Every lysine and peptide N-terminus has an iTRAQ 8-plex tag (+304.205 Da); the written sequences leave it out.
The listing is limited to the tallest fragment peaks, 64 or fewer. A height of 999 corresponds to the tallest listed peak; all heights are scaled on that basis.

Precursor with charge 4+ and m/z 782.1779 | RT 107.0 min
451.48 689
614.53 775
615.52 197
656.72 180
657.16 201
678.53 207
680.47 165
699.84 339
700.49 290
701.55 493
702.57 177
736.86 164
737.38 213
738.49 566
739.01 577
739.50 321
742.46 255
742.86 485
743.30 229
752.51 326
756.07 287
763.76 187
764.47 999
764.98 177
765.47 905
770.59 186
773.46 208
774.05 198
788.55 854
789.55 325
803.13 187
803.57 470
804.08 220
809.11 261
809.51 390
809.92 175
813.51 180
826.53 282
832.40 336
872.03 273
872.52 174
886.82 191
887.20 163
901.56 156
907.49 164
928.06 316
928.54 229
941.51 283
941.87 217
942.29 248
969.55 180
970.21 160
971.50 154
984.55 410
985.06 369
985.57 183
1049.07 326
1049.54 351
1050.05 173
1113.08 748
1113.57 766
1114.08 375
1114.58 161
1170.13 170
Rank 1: SKELTTEIDN(deam)NIEQISSYK
Confidence: 0.50
Could also be: SKELTTEIDNN(deam)IEQISSYK, 0.45
Too few site-determining ions to place the modification firmly.
From protein: Keratin, type I cytoskeletal 10 (KRT10, P13645)
Taxon: Homo sapiens
Fragment annotation for the leading candidate:
ion	m/z
y4	788.55
y2	614.53
b14(2+)	1113.57
y1	451.48
y3	701.55
b12(2+)	984.55
b13(2+)	1049.54
b7(2+)	699.84
y4 M+1	789.55
b11(2+)	928.06
b8(2+)	756.07
y2 M+1	615.52
y4-18	770.59
b9(2+)	813.51
y3 M+1	702.57
b15(2+)	1170.13
y5	901.56

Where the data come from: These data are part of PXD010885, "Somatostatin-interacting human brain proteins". This sample is of Homo sapiens origin. Sample conditions: material: brain frontal lobe extract; clinical group: non-dementia postmortem; extract: streptavidin affinity capture eluate with biotinylated somatostatin peptide baits; mixed baits: SST28, SST14, SST14Δ7–10 control. The proteins underwent trypsin digestion. The instrument in this experiment was Orbitrap Fusion ETD; ions were fragmented by CID. Low-resolution MS/MS; allow 0.5 m/z on fragment masses.